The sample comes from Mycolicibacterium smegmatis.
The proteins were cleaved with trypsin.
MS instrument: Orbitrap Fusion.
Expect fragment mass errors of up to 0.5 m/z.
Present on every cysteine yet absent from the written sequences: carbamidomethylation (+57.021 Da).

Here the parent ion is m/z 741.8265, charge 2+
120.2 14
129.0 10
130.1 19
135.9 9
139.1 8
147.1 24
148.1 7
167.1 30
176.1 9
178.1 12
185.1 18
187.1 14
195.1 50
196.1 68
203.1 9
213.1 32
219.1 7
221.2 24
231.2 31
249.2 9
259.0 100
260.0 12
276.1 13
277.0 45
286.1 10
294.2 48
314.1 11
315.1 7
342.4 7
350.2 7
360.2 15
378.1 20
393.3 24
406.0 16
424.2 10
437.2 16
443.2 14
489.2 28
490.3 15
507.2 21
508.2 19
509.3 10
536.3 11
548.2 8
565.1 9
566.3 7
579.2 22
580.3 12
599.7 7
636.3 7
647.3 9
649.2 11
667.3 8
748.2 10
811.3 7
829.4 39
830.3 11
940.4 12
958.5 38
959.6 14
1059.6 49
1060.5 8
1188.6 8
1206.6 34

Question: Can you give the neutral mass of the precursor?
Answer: By the relation M = (m/z − 1.00728) × 2, M is 1481.638 Da.

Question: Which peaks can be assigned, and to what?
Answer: 147.1: y1 +K, 294.2: y2 +F, 393.3: y3 +V, 579.2: y5 +AD, 829.4: y7 +SY, 958.5: y8 +E, 1059.6: y9 +T, 1206.6: y10 +F, 277.0: b2 +EM[+15.9949], 424.2: b3 +F, 129.0: y1-H2O, 130.1: y1-NH3, 276.1: y2-H2O, 811.3: y7-H2O, 940.4: y8-H2O, 1188.6: y10-H2O, 259.0: b2-H2O, 507.2: b4-H2O, 636.3: b5-H2O, 249.2: a2, 120.2: F immonium, 135.9: Y immonium, 830.3: y7 isotope, 959.6: y8 isotope, 1060.5: y9 isotope

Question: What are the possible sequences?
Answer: EM[+15.9949]FTESYADVFK
Match confidence: very high
Also possible: none in contention

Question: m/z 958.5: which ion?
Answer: For m/z 958.5, the assignment is y8: the last 8 residues (ESYADVFK), charge 1+.

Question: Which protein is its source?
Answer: Aconitate hydratase A (acnA, A0QX20), residues 648 to 659.

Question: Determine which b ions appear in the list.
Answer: b2 and b3.

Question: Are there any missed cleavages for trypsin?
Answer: No missed sites.